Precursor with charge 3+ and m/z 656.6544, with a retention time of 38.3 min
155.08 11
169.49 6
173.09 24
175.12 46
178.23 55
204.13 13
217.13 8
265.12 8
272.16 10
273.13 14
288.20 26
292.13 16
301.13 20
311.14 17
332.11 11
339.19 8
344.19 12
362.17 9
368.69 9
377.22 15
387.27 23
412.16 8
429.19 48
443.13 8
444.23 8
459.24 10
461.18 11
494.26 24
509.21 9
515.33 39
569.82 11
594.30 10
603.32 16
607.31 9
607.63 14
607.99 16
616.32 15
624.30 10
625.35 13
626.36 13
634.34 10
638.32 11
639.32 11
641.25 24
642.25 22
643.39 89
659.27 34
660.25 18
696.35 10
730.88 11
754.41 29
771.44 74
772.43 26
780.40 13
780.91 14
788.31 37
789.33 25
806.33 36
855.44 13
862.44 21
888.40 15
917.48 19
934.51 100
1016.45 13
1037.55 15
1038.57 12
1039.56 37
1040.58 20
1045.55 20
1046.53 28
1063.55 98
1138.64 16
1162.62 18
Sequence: QAQSEDFVEYQQQVLR
Posterior probability: 99%
Elemental formula: C85H130N24O30 | Theoretical neutral mass: 1966.9385 Da | Precursor error: +1.5 ppm | Intensity explained: 52% | Precursor neutral mass: 1966.941 Da | Order taken from the database: Q1-D6
Matched peaks: 175.12: y1 +R, 288.20: y2 +L, 387.27: y3 +V, 515.33: y4 +Q, 643.39: y5 +Q, 771.44: y6 +Q, 934.51: y7 +Y, 1063.55: y8 +E, 1162.62: y9 +V, 659.27: b6, 806.33: b7 +F, 626.36: y5-17, 754.41: y6-17, 917.48: y7-17, 459.24: y7-17^2, 1045.55: y8-18, 1046.53: y8-17, 311.14: b3-17, 641.25: b6-18, 642.25: b6-17, 788.31: b7-18, 332.11: int SED, 362.17: int DFV

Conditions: The sample material stems from Pyropia haitanensis. Recorded for this sample: material: thalli; treatment: desiccation to 5% relative water content. Proteins were subjected to digestion with trypsin. Measured on Orbitrap Fusion Lumos (HCD).